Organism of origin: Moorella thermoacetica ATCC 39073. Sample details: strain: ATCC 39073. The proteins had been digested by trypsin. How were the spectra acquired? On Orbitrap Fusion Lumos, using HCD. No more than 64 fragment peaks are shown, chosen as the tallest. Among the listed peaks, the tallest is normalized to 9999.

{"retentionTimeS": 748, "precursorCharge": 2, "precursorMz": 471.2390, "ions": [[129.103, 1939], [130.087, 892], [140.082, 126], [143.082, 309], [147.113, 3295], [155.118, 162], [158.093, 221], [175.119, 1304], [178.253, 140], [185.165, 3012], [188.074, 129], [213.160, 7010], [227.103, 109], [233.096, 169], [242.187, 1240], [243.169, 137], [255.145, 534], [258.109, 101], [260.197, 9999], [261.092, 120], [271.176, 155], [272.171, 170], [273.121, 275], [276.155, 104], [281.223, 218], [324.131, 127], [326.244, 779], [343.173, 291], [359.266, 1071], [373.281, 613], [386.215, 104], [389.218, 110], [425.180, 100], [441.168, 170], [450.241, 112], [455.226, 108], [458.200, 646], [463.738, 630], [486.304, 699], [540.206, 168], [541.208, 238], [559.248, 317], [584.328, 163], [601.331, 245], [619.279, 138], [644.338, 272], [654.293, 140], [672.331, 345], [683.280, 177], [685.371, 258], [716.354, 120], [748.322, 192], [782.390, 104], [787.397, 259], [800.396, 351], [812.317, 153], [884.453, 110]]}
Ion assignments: 129.103: y1-H2O | 130.087: y1-NH3 | 143.082: b2 | 147.113: y1 | 242.187: y2-H2O | 243.169: y2-NH3 | 258.109: b3 | 260.197: y2 | 324.131: int. GHE | 425.180: int. TGHE
First choice: AADTGHEIK 0.90
Mods: none
Formula: C39H64N12O15
Share of listed intensity explained: 44%
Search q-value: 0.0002
Observed mass: 940.463 Da
Peptide ends: one end was not made by the enzyme
Order not fixed by the main ion series: T4-E7